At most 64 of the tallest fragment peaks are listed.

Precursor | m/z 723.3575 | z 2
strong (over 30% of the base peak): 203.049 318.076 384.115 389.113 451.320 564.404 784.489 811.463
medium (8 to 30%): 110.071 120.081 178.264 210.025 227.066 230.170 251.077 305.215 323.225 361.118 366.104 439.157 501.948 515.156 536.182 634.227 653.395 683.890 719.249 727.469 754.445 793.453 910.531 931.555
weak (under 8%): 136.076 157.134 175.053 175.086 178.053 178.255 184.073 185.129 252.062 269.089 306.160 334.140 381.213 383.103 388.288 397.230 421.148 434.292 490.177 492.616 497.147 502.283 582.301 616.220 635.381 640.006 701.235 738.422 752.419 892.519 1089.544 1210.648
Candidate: DH[Oxidation]DMFGYIK[TMTpro], very strong, 99%
PTMs: oxidation on H2 and a TMTpro tag on K9
Chemical formula: C59[13C]7H97N13[15N]2O19S
Calculated mass: 1444.6981 Da
Share of listed intensity explained: 37%
Bonds covered: 7 of 8
Protein match: NADH dehydrogenase [ubiquinone] 1 subunit C2 (Ndufc2, Q9CQ54)
Protein positions: 87-95
Measured neutral mass: 1444.700 Da
Order taken from the database: D1-H2
Peak identities: 451.320 = y1; 564.404 = y2; 727.469 = y3; 784.489 = y4; 931.555 = y5; 269.089 = b2; 384.115 = b3; 515.156 = b4; 719.249 = b6; 434.292 = y1-NH3; 251.077 = b2-H2O; 366.104 = b3-H2O; 497.147 = b4-H2O; 701.235 = b6-H2O; 110.071 = immonium H; 120.081 = immonium F; 136.076 = immonium Y; 305.215 = tag ion

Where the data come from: The biological source of the sample is Mus musculus. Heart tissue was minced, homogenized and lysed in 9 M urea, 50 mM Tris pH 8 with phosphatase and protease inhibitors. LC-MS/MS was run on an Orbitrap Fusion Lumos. Experimental condition: material: heart. The sample was digested using trypsin. Acquired on Orbitrap Fusion Lumos with HCD.